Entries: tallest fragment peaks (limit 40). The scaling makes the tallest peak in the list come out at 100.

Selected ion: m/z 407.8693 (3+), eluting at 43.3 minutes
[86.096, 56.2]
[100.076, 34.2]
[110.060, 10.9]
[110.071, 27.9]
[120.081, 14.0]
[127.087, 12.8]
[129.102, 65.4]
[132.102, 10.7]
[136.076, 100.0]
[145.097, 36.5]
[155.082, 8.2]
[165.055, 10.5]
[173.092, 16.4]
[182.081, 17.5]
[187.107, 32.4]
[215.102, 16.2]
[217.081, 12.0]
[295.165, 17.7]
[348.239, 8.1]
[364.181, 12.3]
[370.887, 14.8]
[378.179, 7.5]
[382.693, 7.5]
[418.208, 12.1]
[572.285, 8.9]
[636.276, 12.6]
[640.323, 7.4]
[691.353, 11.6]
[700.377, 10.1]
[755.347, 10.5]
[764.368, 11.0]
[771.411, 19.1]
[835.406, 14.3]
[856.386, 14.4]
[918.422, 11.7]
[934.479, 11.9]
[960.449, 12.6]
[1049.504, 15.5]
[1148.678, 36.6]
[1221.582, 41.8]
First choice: ATDVAKGM(+15.99)HYL
Estimated probability: 0.99
Formula: C53H84N14O17S
Precursor error: +0.1 ppm
Matched intensity: 61%
Protein: Mitogen-activated protein kinase kinase kinase 20 (MAP3K20, Q9NYL2)
Species: Homo sapiens
Observed mass: 1220.586 Da
Order taken from the database: A1-T2, G7-H9
Peak identities:
m/z 86.096: imm(L/I)
m/z 110.071: imm(H)
m/z 132.102: y1
m/z 136.076: imm(Y)
m/z 145.097: a2
m/z 155.082: b2-H2O
m/z 173.092: b2
m/z 187.107: int. DV-CO
m/z 215.102: int. DV
m/z 217.081: int. TD
m/z 295.165: y2
m/z 382.693: y6²⁺
m/z 418.208: y7²⁺
m/z 572.285: y5-CH4SO
m/z 636.276: y5
m/z 700.377: y6-CH4SO
m/z 764.368: y6
m/z 771.411: y7-CH4SO
m/z 835.406: y7
m/z 934.479: y8
m/z 1049.504: y9
m/z 1221.582: prec

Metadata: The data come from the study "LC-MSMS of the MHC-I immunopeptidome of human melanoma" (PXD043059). The biological source of the sample is Homo sapiens. Sample details: extract: MHC class I immunoprecipitated peptides. The analysis was done without digesting the sample with a protease. Data were collected on orbitrap.